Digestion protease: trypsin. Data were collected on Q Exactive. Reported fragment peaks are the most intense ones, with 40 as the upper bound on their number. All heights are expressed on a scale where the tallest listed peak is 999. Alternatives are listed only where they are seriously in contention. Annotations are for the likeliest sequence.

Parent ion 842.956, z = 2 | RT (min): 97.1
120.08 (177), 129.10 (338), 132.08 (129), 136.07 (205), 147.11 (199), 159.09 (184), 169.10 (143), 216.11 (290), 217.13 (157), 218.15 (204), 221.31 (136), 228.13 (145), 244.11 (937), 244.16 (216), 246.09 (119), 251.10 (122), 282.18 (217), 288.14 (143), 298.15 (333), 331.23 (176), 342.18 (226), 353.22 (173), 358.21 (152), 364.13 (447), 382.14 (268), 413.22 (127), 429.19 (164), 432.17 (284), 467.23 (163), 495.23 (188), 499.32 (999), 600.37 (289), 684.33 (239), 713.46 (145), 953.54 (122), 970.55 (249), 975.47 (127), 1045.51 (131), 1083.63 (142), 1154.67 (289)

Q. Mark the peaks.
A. [(147.11, "y1"), (218.15, "y2"), (331.23, "y3"), (499.32, "y5"), (600.37, "y6"), (970.55, "y9"), (1083.63, "y10"), (1154.67, "y11"), (244.11, "b2"), (432.17, "b4"), (129.10, "y1-H2O"), (216.11, "a2"), (169.10, "internal PA"), (228.13, "internal GVA"), (282.18, "internal PAL"), (288.14, "internal MGV"), (353.22, "internal PALA"), (159.09, "immonium W")]

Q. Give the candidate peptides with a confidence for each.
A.
  GWMGVAIQEITPALAK (very strong, 99%)

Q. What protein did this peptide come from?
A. Putative periplasmic serine endoprotease DegP-like (htrA, A0A0K2GGK4), residues 289 to 304.